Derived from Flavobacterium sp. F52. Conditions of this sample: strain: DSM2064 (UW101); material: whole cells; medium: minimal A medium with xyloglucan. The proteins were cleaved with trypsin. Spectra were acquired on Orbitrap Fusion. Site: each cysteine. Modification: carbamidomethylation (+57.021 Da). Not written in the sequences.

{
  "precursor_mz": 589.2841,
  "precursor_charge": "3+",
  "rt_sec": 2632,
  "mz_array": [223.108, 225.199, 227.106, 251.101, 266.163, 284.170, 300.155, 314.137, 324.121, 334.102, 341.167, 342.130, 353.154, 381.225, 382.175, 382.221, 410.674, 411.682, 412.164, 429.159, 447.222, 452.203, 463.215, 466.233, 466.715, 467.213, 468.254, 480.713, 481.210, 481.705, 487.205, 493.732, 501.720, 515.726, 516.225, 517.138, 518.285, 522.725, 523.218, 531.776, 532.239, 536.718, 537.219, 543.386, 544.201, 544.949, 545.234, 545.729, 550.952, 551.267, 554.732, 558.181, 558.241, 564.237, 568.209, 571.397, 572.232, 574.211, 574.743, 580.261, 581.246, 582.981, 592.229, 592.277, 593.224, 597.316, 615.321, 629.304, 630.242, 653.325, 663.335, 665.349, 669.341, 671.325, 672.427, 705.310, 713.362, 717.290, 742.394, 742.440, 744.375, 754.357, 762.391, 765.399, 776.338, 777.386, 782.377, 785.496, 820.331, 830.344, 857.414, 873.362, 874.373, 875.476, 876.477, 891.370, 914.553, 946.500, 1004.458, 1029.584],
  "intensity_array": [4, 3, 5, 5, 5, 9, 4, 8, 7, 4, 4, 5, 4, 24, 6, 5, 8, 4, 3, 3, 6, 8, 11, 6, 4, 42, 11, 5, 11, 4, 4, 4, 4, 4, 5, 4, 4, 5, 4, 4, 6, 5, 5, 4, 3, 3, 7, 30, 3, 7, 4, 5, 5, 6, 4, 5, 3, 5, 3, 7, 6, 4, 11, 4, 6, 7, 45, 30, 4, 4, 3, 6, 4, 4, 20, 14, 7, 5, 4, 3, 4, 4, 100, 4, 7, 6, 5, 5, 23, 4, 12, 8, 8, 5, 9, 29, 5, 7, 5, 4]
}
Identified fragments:
223.108 → int. SY-28
251.101 → int. SY
284.170 → y2
300.155 → int. LDA
314.137 → a3
324.121 → b3-18
342.130 → b3
381.225 → y3
382.175 → int. FFS
429.159 → b4
447.222 → int. DAIF
463.215 → int. YLDA
468.254 → y4
574.211 → b5-18
592.229 → b5
597.316 → y5-18
615.321 → y5
669.341 → y11(2+)
705.310 → b6
744.375 → y6-18
762.391 → y6
777.386 → y13(2+)
820.331 → b7
873.362 → b8-18
874.373 → b8-18 iso1
875.476 → y7
891.370 → b8
946.500 → y8
1004.458 → b9
Best hit: DPESYLDAIFFSPHK
Reliability: almost certain, 98%
PTMs: none | Molecular formula: C83H116N18O25 | Theoretical neutral mass: 1764.8359 Da | Explained intensity: 46% | Bonds covered: 12 of 14